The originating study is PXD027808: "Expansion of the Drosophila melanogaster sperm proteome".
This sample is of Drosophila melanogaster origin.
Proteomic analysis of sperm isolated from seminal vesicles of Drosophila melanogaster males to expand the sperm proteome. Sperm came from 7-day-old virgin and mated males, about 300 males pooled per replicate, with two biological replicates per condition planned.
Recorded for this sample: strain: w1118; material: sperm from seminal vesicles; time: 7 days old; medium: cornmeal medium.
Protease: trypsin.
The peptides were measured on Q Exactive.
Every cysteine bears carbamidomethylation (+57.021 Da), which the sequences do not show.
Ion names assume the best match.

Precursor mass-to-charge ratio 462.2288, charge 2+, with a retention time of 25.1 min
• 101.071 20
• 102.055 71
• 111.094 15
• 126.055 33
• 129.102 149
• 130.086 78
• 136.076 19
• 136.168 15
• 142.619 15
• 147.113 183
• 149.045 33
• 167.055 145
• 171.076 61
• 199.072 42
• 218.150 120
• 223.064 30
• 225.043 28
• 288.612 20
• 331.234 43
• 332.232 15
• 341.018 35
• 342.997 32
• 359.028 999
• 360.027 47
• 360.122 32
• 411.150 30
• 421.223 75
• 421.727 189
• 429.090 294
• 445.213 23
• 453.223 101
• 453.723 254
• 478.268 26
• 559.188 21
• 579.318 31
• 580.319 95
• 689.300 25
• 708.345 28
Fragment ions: 147.113 = y1 +K; 218.150 = y2 +A; 331.234 = y3 +L; 478.268 = y4 +M(+15.99); 579.318 = y5 +T; 129.102 = y1-H2O; 130.086 = y1-NH3; 199.072 = b2-NH3; 101.071 = a1; 453.223 = precursor-H2O++; 102.055 = imm(E)
Hits:
  QSETM(+15.99)LAK	0.99
Modified residues: oxidation on M5
Chemical formula: C37H66N10O15S
Calculated monoisotopic mass: 922.4430 Da
Mass error: +0.1 ppm
Protein match: Dynein heavy chain at 62B (Dhc62B, Q7KVA7)
Protein positions: 2515-2522
Precursor neutral mass: 922.443 Da